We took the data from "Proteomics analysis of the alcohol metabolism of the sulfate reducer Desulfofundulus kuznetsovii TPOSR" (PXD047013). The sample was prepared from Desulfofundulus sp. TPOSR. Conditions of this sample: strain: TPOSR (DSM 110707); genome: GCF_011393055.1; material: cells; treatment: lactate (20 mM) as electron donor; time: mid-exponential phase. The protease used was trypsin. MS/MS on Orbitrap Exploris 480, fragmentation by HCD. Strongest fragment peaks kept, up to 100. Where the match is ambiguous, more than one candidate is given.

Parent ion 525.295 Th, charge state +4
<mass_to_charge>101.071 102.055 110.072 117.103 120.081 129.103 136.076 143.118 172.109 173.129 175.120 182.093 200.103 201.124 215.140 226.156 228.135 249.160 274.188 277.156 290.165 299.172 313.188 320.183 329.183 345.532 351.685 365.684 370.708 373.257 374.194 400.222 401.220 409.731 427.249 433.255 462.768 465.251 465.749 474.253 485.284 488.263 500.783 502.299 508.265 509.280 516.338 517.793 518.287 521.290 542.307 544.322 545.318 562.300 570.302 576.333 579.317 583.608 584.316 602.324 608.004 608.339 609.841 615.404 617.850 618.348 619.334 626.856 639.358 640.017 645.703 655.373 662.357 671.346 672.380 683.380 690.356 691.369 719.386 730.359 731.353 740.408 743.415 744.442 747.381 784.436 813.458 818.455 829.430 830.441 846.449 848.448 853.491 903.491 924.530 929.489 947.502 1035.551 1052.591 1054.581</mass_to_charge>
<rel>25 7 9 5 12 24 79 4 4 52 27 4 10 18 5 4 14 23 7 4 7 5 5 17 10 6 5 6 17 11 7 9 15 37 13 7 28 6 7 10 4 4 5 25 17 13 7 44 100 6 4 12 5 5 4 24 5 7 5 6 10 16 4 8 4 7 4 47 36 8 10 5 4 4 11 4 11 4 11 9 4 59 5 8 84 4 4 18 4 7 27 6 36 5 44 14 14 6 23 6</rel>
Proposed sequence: YLREQGVTVQALTHEVVR (prob. 0.99)
Modifications: none
Theoretical neutral mass: 2097.1331 Da
Explained intensity: 77%
Bonds covered: 17 of 17
From protein: 4Fe-4S dicluster domain-containing protein (SAMN02745219_02793, A0A1M6K6D8)
Protein positions: 61-78
Precursor neutral mass: 2097.151 Da
Stretches of unproven order: none
Ions assigned: 175.12 -> y1; 274.19 -> y2; 373.26 -> y3; 502.30 -> y4; 639.36 -> y5; 320.18 -> y5^2+; 740.41 -> y6; 370.71 -> y6^2+; 853.49 -> y7; 427.25 -> y7^2+; 924.53 -> y8; 462.77 -> y8^2+; 1052.59 -> y9; 576.33 -> y10^2+; 626.86 -> y11^2+; 608.00 -> y16^3+; 645.70 -> y17^3+; 277.16 -> b2; 433.26 -> b3; 562.30 -> b4; 690.36 -> b5; 747.38 -> b6; 374.19 -> b6^2+; 846.45 -> b7; 947.50 -> b8; 474.25 -> b8^2+; 517.79 -> y9-H2O^2+; 518.29 -> y9-NH3^2+; 617.85 -> y11-H2O^2+; 618.35 -> y11-NH3^2+; 730.36 -> b6-NH3; 365.68 -> b6-NH3^2+; 829.43 -> b7-NH3; 929.49 -> b8-H2O; 465.25 -> b8-H2O^2+; 249.16 -> a2; 719.39 -> a6; 818.46 -> a7; 172.11 -> internal QA-CO; 173.13 -> internal VT-CO; 200.10 -> internal QA; 201.12 -> internal VT; 215.14 -> internal LT; 228.14 -> internal VQ; 299.17 -> internal VQA; 313.19 -> internal QAL; 329.18 -> internal TVQ; 400.22 -> internal TVQA; 101.07 -> immonium Q; 102.06 -> immonium E; 110.07 -> immonium H; 136.08 -> immonium Y; 608.34 -> y16^3+ isotope